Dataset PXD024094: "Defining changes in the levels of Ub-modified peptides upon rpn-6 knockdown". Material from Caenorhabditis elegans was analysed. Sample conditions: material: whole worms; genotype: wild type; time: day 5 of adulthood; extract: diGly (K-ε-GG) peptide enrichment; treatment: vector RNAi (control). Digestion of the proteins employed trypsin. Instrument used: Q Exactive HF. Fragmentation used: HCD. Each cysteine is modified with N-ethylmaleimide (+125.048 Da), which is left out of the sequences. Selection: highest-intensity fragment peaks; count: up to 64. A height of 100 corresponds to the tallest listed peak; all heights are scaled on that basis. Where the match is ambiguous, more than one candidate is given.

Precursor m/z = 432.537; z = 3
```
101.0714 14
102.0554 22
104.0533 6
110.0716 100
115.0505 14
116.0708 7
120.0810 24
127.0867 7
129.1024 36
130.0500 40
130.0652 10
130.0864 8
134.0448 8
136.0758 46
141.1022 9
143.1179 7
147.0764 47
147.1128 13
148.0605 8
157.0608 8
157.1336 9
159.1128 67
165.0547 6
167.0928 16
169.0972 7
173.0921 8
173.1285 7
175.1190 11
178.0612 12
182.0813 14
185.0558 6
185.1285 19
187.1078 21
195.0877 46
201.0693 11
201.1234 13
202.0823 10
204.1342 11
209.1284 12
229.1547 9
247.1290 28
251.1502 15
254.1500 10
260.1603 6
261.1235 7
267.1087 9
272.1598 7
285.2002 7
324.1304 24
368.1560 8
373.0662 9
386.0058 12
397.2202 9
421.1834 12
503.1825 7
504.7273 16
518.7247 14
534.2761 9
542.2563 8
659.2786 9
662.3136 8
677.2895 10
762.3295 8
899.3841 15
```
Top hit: GHEPLCHHIQ [99%]
Elemental formula: C56H82N18O16S
Matched intensity: 38%
Bonds covered: 7 of 9
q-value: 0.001
Taxon: Caenorhabditis elegans
Measured neutral mass: 1294.589 Da
Peak labels: 110.0716 -> imm. H; 147.0764 -> y1; 195.0877 -> b2; 130.0500 -> y1-NH3; 324.1304 -> b3; 102.0554 -> imm. E; 167.0928 -> a2; 899.3841 -> b7; 518.7247 -> b8++; 101.0714 -> imm. Q; 421.1834 -> b4; 397.2202 -> y3; 762.3295 -> b6; 542.2563 -> y8-H2O++; 503.1825 -> internal CHH; 260.1603 -> y2